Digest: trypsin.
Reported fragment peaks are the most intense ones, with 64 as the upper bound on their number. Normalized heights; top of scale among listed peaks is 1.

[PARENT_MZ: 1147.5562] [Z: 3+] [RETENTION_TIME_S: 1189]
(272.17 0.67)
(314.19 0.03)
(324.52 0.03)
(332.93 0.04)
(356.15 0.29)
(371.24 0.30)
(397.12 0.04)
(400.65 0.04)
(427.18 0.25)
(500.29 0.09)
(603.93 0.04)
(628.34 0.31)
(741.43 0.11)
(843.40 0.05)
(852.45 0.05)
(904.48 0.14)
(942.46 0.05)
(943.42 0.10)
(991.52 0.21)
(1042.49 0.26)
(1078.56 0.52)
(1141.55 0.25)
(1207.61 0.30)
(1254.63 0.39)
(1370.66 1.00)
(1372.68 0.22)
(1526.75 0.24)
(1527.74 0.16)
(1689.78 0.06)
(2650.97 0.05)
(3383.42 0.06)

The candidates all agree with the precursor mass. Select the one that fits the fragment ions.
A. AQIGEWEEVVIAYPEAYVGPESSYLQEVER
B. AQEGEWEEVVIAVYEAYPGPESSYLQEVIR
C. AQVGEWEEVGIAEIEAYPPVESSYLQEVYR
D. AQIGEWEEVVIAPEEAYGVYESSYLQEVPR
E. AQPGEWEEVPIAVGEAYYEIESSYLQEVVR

D, AQIGEWEEVVIAPEEAYGVYESSYLQEVPR.

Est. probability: 99%
Interpreted peaks:
- y2, 272.17
- y3, 371.24
- y4, 500.29
- y5, 628.34
- y6, 741.43
- y7, 904.48
- y8, 991.52
- y9, 1078.56
- y10, 1207.61
- y11, 1370.66
- y13, 1526.75
- b8, 943.42
- b9, 1042.49
- b10, 1141.55
- b11, 1254.63
- y26-NH3²⁺, 1527.74
- internal PEE, 356.15
- internal APEE, 427.18